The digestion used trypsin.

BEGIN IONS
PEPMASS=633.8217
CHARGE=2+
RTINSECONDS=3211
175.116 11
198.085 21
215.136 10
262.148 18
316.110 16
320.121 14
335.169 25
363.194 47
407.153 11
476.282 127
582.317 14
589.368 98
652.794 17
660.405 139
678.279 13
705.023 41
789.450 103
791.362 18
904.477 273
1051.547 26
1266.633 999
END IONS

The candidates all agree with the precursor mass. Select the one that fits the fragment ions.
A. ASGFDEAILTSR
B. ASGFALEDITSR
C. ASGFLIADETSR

(A)
Match counts for b and y ions: 11 for A, 7 for B and 5 for C.

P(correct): 99%
Fragment annotation:
y1	175.116
b3-H2O	198.085
y2	262.148
y3	363.194
y4	476.282
y5	589.368
y6	660.405
b7	678.279
y7	789.450
b8	791.362
y8	904.477
y9	1051.547
prec	1266.633